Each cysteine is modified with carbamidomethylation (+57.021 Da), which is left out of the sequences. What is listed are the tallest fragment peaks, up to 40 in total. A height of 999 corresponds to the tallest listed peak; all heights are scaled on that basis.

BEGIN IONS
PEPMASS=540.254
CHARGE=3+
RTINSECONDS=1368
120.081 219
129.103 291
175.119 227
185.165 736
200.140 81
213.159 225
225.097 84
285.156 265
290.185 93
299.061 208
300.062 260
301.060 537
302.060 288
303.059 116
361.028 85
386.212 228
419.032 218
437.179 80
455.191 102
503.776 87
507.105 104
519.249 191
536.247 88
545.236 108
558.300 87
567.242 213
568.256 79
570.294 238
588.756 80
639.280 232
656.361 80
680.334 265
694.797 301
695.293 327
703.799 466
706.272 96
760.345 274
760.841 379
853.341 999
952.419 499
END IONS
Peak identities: 175.119: y1, 386.212: y3, 706.272: y5, 853.341: y6, 952.419: y7, 545.236: y8²⁺, 588.756: y9²⁺, 639.280: y10²⁺, 703.799: y11²⁺, 760.345: y12²⁺, 213.159: b2, 694.797: y11-H2O²⁺, 695.293: y11-NH3²⁺, 185.165: a2, 225.097: int(SH), 455.191: int(ETSH), 120.081: F immonium, 760.841: y12²⁺+i
Peptide: VLETSHVFCCPNR
How sure: very strong
Mods: only the fixed ones; Calculated monoisotopic mass: 1617.7392 Da; Share of listed intensity explained: 59%; Protein: Elongator complex protein 2 (ELP2, Q6IA86); Location: 5-17; Species: Homo sapiens; Observed mass: 1617.740 Da; Stretches of unproven order: P11-N12

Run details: The sample was sourced from Homo sapiens. The sample: run type: fraction series; strain: Hep3B; material: cells; health: hepatocellular carcinoma; method: Q Exactive, data-dependent LC-MS/MS; fraction: fraction 10. Fragmentation mode: HCD.